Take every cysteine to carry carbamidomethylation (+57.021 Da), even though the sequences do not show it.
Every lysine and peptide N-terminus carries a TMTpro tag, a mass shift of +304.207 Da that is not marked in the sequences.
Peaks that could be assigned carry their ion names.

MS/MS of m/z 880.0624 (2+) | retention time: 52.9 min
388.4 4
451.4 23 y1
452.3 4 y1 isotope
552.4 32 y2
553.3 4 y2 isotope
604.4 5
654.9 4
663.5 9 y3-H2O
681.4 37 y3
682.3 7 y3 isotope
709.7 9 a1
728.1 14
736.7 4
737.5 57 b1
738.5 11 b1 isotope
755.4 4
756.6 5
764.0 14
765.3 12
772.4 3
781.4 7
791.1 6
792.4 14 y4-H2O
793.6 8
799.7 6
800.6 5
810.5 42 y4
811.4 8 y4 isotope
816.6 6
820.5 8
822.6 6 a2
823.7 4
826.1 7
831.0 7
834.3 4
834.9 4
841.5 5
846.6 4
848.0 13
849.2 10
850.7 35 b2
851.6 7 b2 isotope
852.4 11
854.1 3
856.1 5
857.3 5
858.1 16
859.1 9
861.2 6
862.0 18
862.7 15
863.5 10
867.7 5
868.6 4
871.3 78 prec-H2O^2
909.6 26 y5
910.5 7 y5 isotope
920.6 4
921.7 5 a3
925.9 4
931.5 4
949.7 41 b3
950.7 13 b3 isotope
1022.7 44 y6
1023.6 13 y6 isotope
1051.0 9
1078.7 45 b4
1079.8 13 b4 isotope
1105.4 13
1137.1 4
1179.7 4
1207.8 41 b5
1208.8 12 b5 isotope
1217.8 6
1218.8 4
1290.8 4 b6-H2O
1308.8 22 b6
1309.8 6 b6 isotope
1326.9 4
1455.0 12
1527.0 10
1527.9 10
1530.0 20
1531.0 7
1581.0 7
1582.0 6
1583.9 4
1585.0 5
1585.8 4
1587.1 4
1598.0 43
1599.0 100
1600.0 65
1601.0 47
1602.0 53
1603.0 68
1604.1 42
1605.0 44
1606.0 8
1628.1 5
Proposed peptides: {"KLVEETK": "99%"}
Modifications: only the fixed ones | Molecular formula: C61[13C]21H142N12[15N]6O22 | Error: +1.7 ppm | Bonds covered: 6 of 6 | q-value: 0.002 | Protein: Unconventional myosin-Va (Myo5a, Q9QYF3) | Observed mass: 1758.110 Da | Order taken from the database: none

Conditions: The sample derives from Rattus norvegicus. Trypsin digestion, TMTpro 16-plex labelling, high pH reversed-phase fractionation (20 fractions), optional TiO2/FeNTA phosphopeptide enrichment, nano-LC-MS/MS on Orbitrap Fusion Lumos. The sample: material: neurointermediate lobe of pituitary; strain: Sprague Dawley; fraction: 10. The proteins were cleaved with trypsin. Peptides were fragmented with CID and the spectra were recorded on Orbitrap Fusion Lumos. Expect fragment mass errors of up to 0.5 m/z.